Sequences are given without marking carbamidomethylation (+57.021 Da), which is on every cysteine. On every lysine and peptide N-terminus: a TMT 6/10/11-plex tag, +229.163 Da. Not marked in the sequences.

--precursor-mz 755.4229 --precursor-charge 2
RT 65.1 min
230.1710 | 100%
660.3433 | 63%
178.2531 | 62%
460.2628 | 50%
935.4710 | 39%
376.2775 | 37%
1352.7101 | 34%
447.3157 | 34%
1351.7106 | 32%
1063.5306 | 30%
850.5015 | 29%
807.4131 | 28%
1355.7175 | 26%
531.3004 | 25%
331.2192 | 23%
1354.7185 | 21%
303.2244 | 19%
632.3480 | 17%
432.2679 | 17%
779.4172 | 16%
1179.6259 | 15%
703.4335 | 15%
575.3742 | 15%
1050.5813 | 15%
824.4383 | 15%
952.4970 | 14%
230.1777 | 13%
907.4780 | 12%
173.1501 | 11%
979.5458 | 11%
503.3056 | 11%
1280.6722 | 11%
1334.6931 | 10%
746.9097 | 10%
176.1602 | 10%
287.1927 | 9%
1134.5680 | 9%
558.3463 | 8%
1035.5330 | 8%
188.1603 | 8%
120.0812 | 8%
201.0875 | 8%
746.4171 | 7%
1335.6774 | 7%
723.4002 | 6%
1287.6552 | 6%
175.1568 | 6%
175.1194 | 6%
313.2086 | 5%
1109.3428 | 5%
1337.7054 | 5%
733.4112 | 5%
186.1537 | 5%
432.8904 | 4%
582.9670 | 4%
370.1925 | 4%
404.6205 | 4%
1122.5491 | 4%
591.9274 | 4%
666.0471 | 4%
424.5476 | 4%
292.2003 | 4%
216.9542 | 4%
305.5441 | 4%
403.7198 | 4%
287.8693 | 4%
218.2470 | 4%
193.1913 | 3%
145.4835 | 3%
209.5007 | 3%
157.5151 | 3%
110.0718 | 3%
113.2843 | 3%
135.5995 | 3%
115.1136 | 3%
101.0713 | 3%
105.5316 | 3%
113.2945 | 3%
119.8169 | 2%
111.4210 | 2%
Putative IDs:
1. TEAEFQQAK 0.99
PTMs: only the fixed ones
Elemental formula: C61[13C]8H110N14[15N]2O21
Theoretical neutral mass: 1508.8241 Da
Backbone bonds with an ion: 8 of 8
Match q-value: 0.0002
Source protein: Circadian input-output histidine kinase CikA (Dhaf_4541, B8FWP4)
Position in protein: 382-390
Order taken from the database: none
Peak identities:
230.1710	cleaved tag
660.3433	b4
460.2628	b2
935.4710	b6
376.2775	y1
447.3157	y2
1063.5306	b7
850.5015	y5
807.4131	b5
531.3004	b3
331.2192	b1
303.2244	a1
632.3480	a4
432.2679	a2
779.4172	a5
1179.6259	y8
703.4335	y4
575.3742	y3
1050.5813	y7
907.4780	a6
979.5458	y6
503.3056	a3
746.9097	precursor-NH3(2+)
1134.5680	b8
558.3463	y3-NH3
1035.5330	a7
120.0812	Imm-F
201.0875	int(EA)
746.4171	precursor-H2O(2+)
101.0713	Imm-Q

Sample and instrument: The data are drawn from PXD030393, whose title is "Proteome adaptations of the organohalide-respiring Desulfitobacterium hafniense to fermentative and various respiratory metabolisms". The sample material stems from Desulfitobacterium hafniense DCB-2. Conditions of this sample: strain: DCB-2; material: cells; extract: OFF-Gel peptide fraction; fraction: 02. Cleavage enzyme: trypsin. Instrument: Orbitrap Fusion Lumos; fragmentation: HCD.